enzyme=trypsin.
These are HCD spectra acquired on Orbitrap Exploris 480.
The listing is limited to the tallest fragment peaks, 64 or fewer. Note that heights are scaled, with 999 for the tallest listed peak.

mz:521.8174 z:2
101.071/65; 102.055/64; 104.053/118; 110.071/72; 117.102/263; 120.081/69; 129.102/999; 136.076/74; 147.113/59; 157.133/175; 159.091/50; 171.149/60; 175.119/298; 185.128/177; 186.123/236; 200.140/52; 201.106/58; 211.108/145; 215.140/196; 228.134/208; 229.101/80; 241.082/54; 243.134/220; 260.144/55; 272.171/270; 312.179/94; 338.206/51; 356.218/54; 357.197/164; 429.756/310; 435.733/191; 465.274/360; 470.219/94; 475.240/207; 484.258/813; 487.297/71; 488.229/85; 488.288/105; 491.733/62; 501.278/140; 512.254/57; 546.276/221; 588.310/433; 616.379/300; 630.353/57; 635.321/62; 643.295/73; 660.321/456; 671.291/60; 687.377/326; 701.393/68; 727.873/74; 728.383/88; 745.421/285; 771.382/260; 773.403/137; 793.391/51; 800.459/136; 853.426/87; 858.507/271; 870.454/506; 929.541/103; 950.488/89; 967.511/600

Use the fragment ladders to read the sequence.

In neutral form, the 2+ precursor at m/z 521.8174 has a mass of 1041.620 Da.

The y-ion series, read from the C-terminus, with a start of 19.018 (water plus a proton):
y1 175.119: +156.101 = R
y 488.288: +313.169 = an unread stretch
y 616.379: +128.091 = K
y 745.421: +129.042 = E
y 858.507: +113.086 = L/I
y 929.541: +71.034 = A
MH+ exceeds the last y ion by 113.09, corresponding to L/I

From these steps alone: LALEK<313.169>R. L is written for L/I.

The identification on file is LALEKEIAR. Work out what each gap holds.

313.169 Da is EIA, whose residues add up to 313.164.
Peptide mass: 1041.618 Da (calculated).

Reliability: near certain
Peak assignments:
  465.274 y8^2+
  429.756 y7^2+
  616.379 y5
  175.119 y1
  745.421 y6
  858.507 y7
  185.128 b2
  157.133 a2
  488.288 y4
  929.541 y8
  102.055 imm. E